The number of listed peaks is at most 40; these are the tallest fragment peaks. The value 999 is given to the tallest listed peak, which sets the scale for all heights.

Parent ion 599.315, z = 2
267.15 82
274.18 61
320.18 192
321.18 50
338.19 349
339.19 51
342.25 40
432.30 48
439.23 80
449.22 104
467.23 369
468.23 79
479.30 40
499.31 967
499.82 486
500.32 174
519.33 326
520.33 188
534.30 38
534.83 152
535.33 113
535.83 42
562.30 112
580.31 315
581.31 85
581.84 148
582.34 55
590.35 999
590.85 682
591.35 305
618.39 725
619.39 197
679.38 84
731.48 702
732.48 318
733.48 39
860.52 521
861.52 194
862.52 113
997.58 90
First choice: EAHEIVSK(cm)AR
P(correct): 70%
Labelled peaks:
432.30,y3
519.33,y4
618.39,y5
731.48,y6
860.52,y7
997.58,y8
499.31,y8(2+)
534.83,y9(2+)
338.19,b3
467.23,b4
580.31,b5
679.38,b6
320.18,b3-18
449.22,b4-18
562.30,b5-18
439.23,a4
590.35,precursor-18(2+)
468.23,b4 13C
581.31,b5 13C
619.39,y5 13C
732.48,y6 13C
861.52,y7 13C

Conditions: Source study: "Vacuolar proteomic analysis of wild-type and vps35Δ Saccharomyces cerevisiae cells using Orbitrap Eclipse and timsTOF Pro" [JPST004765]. The sample material stems from Saccharomyces cerevisiae. Experimental condition: strain: BY4741; material: isolated vacuoles; genotype: vps35 deletion; time: stationary phase. Digestion of the proteins employed trypsin. Fragment masses are of low resolution, good to about 0.5 m/z.